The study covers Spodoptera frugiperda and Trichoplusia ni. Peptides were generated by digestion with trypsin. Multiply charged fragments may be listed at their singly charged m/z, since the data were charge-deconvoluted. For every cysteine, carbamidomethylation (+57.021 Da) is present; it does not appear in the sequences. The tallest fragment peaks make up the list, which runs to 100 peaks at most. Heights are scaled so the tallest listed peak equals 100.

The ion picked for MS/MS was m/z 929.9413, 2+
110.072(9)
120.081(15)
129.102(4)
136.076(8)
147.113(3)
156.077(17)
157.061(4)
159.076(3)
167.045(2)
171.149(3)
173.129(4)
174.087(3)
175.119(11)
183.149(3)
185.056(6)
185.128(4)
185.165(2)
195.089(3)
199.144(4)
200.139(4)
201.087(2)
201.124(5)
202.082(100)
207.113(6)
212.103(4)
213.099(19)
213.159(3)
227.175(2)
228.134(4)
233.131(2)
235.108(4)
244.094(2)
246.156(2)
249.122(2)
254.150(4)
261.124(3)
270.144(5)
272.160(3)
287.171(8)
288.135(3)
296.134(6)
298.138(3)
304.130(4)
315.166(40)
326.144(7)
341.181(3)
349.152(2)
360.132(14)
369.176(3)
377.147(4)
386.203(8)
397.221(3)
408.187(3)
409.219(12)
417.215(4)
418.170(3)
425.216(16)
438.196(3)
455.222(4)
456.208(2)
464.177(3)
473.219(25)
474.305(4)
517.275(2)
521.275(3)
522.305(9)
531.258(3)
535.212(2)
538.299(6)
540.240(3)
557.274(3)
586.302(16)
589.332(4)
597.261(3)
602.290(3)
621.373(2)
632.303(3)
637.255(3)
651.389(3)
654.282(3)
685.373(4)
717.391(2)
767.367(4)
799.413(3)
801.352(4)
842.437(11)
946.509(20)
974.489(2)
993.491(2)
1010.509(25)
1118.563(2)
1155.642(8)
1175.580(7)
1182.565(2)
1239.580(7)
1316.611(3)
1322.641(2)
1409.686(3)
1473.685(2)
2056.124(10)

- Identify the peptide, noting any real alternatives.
  1. SNIASFGGDPNNVILM(+15.99)GH - firm, 99%

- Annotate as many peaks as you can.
  110.072 Imm-H, 120.081 Imm-F, 156.077 y1, 159.076 int(AS), 174.087 a2, 185.056 b2-17, 185.128 int(IA), 185.165 int(VI-28), 195.089 y2-18, 200.139 int(NI-28), 202.082 b2, 207.113 int(SF-28), 212.103 int(PN), 213.099 y2, 213.159 int(VI), 227.175 int(IL), 228.134 int(NI), 235.108 int(SF), 254.150 int(IAS-18), 272.160 int(IAS), 287.171 a3, 296.134 y3-64, 298.138 b3-17, 315.166 b3, 326.144 int(PNN), 349.152 int(SFGG), 360.132 y3, 369.176 b4-17, 377.147 int(FGGD), 386.203 b4, 409.219 y4-64, 425.216 int(PNNV), 455.222 b5-18, 456.208 b5-17, 473.219 y4, 522.305 y5-64, 538.299 int(PNNVI), 586.302 y5, 602.290 b6-18, 621.373 y6-64, 685.373 y6, 799.413 y7, 946.509 y9-64, 993.491 y9-17, 1010.509 y9, 1118.563 y11-64, 1175.580 y12-64, 1182.565 y11, 1239.580 y12, 1322.641 y13-64, 1409.686 y14-64, 1473.685 y14

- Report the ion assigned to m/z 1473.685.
  The peak at m/z 1473.685 is y14: the last 14 residues (SFGGDPNNVILMGH), charge 1+.

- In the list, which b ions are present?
  b2, b3 and b4.

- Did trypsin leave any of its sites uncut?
  No site was missed.

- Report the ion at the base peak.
  At m/z 202.082 the ion is b2, which denotes the first 2 residues (SN), charge 1+.